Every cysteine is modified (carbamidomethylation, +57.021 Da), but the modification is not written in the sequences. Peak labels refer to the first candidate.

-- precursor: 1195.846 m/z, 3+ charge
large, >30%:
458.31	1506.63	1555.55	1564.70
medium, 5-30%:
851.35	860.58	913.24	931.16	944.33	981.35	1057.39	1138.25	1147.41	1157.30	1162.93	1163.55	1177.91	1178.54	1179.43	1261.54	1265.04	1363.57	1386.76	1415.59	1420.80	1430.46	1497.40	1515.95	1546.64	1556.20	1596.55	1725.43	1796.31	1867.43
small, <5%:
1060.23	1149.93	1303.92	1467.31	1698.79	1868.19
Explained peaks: {"y_4": 458.31, "y_9-H2O": 913.24, "y_9 or y_18^2": 931.16, "b_8": 944.33, "b_9 or b_19-H3PO4^2": 1057.39, "b_21-H3PO4^2": 1149.93, "prec-H3PO4^3": 1162.93, "y_23^2": 1265.04, "b_26-H3PO4^2": 1415.59, "b_12": 1467.31, "b_28-H3PO4^2": 1515.95, "b_28-H2O^2": 1555.55, "b_28^2": 1564.70, "b_13": 1596.55, "b_14": 1725.43, "b_15": 1796.31, "b_16": 1867.43}
Shortlist:
* WSPLDESELS(+79.97)QDEEAADQTGQEEDASTVPLTK | 0.60
* WSPLDESELSQDEEAADQT(+79.97)GQEEDASTVPLTK | 0.10
* WSPLDESELSQDEEAADQTGQEEDAS(+79.97)TVPLTK | 0.10
* WS(+79.97)PLDESELSQDEEAADQTGQEEDASTVPLTK | 0.05
* other | 0.15
The site of the modification is ambiguous.
Precursor neutral mass: 3584.516 Da

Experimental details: The sample comes from Arabidopsis thaliana. The sample: material: guard cell protoplasts; extract: phosphopeptide enrichment (HAMMOC titania). Peptides were generated by digestion with trypsin. What were the spectra measured on? LTQ Orbitrap. MS2 resolution: low (0.5 m/z tolerance).